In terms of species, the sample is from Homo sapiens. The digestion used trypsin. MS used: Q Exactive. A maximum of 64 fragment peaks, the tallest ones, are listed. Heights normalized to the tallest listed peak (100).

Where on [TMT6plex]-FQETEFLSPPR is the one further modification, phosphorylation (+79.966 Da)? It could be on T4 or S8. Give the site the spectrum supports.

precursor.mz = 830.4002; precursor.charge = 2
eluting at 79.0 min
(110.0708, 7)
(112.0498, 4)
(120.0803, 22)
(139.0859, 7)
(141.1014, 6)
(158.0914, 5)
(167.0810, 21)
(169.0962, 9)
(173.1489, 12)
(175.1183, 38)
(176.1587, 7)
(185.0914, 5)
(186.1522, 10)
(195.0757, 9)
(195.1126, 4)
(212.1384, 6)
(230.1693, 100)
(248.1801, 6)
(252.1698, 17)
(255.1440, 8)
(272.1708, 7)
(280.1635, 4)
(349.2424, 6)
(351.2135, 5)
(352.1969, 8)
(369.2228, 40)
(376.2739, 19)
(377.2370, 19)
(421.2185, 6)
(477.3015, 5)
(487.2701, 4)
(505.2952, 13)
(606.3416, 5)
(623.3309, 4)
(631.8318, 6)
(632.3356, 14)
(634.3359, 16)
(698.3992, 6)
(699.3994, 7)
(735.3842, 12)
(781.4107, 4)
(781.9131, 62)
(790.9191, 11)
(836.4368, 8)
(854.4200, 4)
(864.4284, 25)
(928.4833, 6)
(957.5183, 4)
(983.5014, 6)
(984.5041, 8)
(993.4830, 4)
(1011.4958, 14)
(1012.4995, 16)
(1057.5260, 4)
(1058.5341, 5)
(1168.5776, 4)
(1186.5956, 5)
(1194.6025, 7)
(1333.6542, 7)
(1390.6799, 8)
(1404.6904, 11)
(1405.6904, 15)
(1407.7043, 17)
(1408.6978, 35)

Site = S8; peptide = [TMT6plex]-FQETEFLS[Phospho]PPR. When tested against b4 at 735.3842, b5 at 864.4284 and b6 at 1011.4958, the placement at S8 holds and the placement at T4 does not.

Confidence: 99%
Matched peaks: y1 (175.12); y2 (272.17); y3 (369.22); b1 (377.24); b2 (505.30); b3 (634.34); b4 (735.38); b5 (864.43); b6 (1011.50); y1-17 (158.09); y2-17 (255.14); y3-18 (351.21); y3-17 (352.20); y6-98 (698.40); y8-98 (928.48); y9-98 (1057.53); b6-18 (993.48); a1 (349.24); a2 (477.30); a3 (606.34); a5 (836.44); a6 (983.50); parent-98(2+) (781.41); Imm-F (120.08); intact tag (230.17); b6+i (1012.50); y9-98+i (1058.53)